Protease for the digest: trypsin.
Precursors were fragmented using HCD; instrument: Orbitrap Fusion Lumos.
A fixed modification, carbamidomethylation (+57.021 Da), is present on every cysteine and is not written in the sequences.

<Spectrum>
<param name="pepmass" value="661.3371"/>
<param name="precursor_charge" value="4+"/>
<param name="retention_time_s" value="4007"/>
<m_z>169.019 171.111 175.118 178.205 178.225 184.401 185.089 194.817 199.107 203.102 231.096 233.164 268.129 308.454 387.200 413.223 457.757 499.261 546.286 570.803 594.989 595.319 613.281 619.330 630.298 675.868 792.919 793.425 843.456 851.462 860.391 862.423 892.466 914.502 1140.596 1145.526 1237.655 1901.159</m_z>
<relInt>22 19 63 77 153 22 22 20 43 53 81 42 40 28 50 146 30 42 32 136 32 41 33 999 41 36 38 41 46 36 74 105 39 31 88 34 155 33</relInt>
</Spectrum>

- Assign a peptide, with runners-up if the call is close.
  TEMK[GG]QGAPTSFLPPEASQLKPDR
Match confidence: 0.99
Lower-ranked matches: nothing close

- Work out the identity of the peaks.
    175.118 y1
  387.200 y3
  843.456 y7
  914.502 y8
  457.757 y8 2+
  1140.596 y10
  570.803 y10 2+
  1237.655 y11
  619.330 y11 2+
  413.223 y11 3+
  675.868 y12 2+
  792.919 y14 2+
  594.989 y16 3+
  231.096 b2
  860.391 b7
  1145.526 b10
  203.102 a2
  171.111 int PT-CO
  199.107 int PT
  499.261 int K[GG]QGA
  595.319 y16 3+ isotope
  793.425 y14 2+ isotope

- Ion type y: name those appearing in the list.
  y1, y3, y7, y8, y10, y11, y12, y14 and y16.

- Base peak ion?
  m/z 619.330 corresponds to y11 2+, i.e. the last 11 residues (PPEASQLKPDR), charge 2+.

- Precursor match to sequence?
  The computed m/z is 661.3365; the error is therefore +0.9 ppm.

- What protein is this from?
  Heterogeneous nuclear ribonucleoprotein U-like protein 1 (HNRNPUL1, Q9BUJ2), residues 143 to 165.